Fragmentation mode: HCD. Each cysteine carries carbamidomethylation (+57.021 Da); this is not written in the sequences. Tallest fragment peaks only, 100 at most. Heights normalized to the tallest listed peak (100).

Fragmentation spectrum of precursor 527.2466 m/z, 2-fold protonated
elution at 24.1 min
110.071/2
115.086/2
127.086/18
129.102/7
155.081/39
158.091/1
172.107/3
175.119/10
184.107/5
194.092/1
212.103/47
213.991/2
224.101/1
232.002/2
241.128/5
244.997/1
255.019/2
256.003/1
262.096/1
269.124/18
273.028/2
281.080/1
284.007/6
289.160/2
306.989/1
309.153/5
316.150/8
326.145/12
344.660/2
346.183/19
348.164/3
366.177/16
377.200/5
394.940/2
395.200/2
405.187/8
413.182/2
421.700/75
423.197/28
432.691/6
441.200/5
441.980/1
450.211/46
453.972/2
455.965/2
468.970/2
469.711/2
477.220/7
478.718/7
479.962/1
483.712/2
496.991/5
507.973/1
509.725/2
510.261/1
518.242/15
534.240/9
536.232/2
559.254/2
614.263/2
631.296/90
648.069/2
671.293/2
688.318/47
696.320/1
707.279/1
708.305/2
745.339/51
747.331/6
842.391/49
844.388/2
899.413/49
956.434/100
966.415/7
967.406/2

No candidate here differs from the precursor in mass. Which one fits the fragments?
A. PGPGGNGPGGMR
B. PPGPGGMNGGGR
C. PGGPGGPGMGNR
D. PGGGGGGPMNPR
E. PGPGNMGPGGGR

Option C. The counts of b and y ions that match are 11 for A, 6 for B, 22 for C, 11 for D and 14 for E.

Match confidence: secure
Assignments: 127.086: a2, 155.081: b2, 158.091: y1-17, 175.119: y1, 184.107: a3, 194.092: b3-18, 212.103: b3, 269.124: internal GGPG, 289.160: y2, 309.153: b4, 316.150: y6^2, 344.660: y7^2, 346.183: y3, 348.164: b5-18, 366.177: b5, 395.200: a6, 405.187: b6-18, 413.182: y9-17^2, 421.700: y9^2, 423.197: b6, 450.211: y10^2, 477.220: y4, 478.718: y11^2, 518.242: p-18^2, 534.240: y5, 631.296: y6, 671.293: y7-17, 688.318: y7, 708.305: b9, 745.339: y8, 842.391: y9, 899.413: y10, 956.434: y11